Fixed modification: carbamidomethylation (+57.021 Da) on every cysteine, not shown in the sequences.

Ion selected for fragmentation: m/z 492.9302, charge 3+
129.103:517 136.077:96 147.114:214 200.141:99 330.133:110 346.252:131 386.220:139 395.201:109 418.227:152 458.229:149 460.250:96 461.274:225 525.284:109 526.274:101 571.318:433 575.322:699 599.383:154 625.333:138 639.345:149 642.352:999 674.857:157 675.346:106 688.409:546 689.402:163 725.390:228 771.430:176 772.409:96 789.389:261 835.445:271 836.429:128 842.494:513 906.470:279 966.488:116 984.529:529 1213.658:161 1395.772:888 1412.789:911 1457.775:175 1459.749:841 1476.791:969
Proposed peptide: KAEELAM(ox)LNDAKK
Estimated probability: 99%
Alternative assignments: n/a
Modifications: oxidation on M7 | Calculated monoisotopic mass: 1475.7654 Da | Precursor error: +2.3 ppm | Backbone bonds with an ion: 10 of 12 | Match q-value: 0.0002 | Source protein: Protein phosphatase 1 regulatory subunit 12B (Mbs, M9NEB2) | Organism: Drosophila melanogaster | Order not shown by the fragments: A11-K12
Fragment assignments: 129.103 is y1-H2O; 147.114 is y1; 200.141 is b2; 330.133 is internal-AEE; 346.252 is y3; 395.201 is b7(2+); 418.227 is y7(2+); 458.229 is b4; 461.274 is y4; 571.318 is b5; 575.322 is y5; 625.333 is b6-NH3; 642.352 is b6; 674.857 is y12(2+); 688.409 is y6; 725.390 is b7-CH4SO; 789.389 is b7; 835.445 is y7; 906.470 is y8; 1213.658 is y11-CH4SO; 1476.791 is parent

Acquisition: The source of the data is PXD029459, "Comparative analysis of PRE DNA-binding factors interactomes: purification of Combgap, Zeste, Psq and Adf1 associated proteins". The analysed material came from Drosophila melanogaster. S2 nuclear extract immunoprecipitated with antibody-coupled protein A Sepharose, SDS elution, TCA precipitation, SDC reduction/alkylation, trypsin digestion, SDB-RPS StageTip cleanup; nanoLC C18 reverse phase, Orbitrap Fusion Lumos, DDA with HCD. The sample: strain: S2 cells; material: nuclear extract; extract: immunoprecipitation eluate. Proteolytic enzyme: trypsin. Tandem mass spectra were obtained on Orbitrap Fusion Lumos.